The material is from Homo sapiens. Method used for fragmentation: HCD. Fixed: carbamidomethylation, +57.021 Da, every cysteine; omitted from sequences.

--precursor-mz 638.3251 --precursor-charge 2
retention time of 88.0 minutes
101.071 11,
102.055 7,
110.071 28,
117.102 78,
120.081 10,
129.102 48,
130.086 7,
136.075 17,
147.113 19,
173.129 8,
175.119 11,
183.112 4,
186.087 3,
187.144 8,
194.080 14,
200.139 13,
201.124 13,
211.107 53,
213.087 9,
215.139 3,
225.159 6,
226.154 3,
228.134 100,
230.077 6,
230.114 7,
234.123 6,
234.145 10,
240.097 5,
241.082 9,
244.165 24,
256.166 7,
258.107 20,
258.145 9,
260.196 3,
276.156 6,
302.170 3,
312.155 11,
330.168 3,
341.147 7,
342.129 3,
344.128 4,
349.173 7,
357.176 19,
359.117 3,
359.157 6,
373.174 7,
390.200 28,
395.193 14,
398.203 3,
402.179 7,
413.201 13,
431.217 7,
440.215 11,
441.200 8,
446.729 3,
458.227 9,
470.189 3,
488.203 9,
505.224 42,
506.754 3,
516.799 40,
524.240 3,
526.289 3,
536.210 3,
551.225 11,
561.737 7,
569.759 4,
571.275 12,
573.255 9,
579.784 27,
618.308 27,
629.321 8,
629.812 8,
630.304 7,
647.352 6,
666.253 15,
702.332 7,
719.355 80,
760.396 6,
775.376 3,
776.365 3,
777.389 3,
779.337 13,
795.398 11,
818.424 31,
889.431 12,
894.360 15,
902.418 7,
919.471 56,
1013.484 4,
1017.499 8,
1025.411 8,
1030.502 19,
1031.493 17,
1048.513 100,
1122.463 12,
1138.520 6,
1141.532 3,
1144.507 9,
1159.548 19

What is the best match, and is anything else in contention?
- VQETVTIDNEK: confident, 99%

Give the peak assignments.
147.11 → y1
276.16 → y2
390.20 → y3
505.22 → y4
618.31 → y5
719.36 → y6
818.42 → y7
919.47 → y8
1048.51 → y9
228.13 → b2
357.18 → b3
458.23 → b4
129.10 → y1-H2O
130.09 → y1-NH3
258.15 → y2-H2O
373.17 → y3-NH3
488.20 → y4-NH3
702.33 → y6-NH3
1030.50 → y9-H2O
1031.49 → y9-NH3
1159.55 → y10-NH3
579.78 → y10-H2O²⁺
211.11 → b2-NH3
440.22 → b4-H2O
441.20 → b4-NH3
200.14 → a2
629.32 → prec-H2O²⁺
629.81 → prec-NH3²⁺
173.13 → internal TV-CO
183.11 → internal TV-H2O
187.14 → internal TI-CO
201.12 → internal TV
215.14 → internal TI
230.08 → internal DN
230.11 → internal QE-CO
240.10 → internal QE-H2O
258.11 → internal QE
302.17 → internal TVT
312.16 → internal ETV-H2O
330.17 → internal ETV
341.15 → internal QET-H2O
359.12 → internal DNE
359.16 → internal QET
101.07 → immonium Q
102.06 → immonium E

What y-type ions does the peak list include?
y1, y2, y3, y4, y5, y6, y7, y8 and y9.

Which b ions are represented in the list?
b2, b3 and b4.